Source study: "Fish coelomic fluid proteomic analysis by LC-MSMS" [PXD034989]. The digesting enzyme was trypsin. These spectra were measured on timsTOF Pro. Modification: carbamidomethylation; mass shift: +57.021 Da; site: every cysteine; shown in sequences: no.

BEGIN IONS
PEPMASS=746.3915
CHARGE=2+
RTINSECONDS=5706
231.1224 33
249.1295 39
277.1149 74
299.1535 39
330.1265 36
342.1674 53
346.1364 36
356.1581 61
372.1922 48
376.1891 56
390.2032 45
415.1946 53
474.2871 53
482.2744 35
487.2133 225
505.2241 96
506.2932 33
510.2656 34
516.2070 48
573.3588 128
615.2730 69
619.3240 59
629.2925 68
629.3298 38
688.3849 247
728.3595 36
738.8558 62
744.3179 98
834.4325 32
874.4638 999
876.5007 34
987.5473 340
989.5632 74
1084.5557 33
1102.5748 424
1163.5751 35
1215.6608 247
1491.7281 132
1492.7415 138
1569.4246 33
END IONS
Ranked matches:
- EFLDIWDVDVLK (confidence 0.99)
Molecular formula: C71H106N14O21
Precursor error: +1.8 ppm
Cleavages seen: 7 of 11
Order not shown by the fragments: E1-F2, D9-K12
Peak identities: 874.4638 -> y7, 1102.5748 -> y9, 987.5473 -> y8, 1215.6608 -> y10, 688.3849 -> y6, 487.2133 -> b4-H2O, 573.3588 -> y5, 505.2241 -> b4, 277.1149 -> b2, 415.1946 -> internal DIW, 474.2871 -> y4, 516.2070 -> internal WDVD, 372.1922 -> b3-H2O, 390.2032 -> b3, 330.1265 -> internal DVD, 1084.5557 -> y9-H2O